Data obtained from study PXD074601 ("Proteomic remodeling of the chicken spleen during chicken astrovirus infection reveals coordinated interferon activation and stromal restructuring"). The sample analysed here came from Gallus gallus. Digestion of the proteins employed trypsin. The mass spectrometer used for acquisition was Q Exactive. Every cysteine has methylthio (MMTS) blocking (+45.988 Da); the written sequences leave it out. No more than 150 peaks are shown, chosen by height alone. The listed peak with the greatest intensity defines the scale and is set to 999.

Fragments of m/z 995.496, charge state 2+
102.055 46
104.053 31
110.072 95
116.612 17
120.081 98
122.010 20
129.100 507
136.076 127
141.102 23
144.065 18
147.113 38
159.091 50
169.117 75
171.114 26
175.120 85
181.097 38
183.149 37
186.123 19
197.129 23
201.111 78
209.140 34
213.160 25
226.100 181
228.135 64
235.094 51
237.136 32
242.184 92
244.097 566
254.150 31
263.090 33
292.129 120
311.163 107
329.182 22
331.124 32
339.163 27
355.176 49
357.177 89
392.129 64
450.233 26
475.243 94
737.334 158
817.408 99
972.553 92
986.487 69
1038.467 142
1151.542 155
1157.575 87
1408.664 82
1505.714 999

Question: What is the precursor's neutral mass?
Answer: 1988.977 Da [(m/z − 1.00728) × 2].

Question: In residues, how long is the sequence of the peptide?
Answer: Residues: 16.

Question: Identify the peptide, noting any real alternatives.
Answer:
#1 ENIKPAWLSVDFDNWR	near certain, 99%

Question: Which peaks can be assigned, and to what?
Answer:
| m/z | ion |
|---|---|
| 175.120 | y1 |
| 475.243 | y3 |
| 737.334 | y5 |
| 1038.467 | y8 |
| 1151.542 | y9 |
| 1408.664 | y11 |
| 1505.714 | y12 |
| 817.408 | y13(2+) |
| 244.097 | b2 |
| 357.177 | b3 |
| 339.163 | b3-H2O |
| 102.055 | a1 |
| 329.182 | a3 |
| 986.487 | precursor-H2O(2+) |
| 228.135 | int(NI) |
| 355.176 | int(PAW) |
| 120.081 | imm F |
| 159.091 | imm W |

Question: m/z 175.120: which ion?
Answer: m/z: 175.120 | Ion: y1 | Description: the last residue (R), charge 1+

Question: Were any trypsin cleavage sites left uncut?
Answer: No, none.

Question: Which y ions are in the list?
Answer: y1, y3, y5, y8, y9, y11, y12 and y13.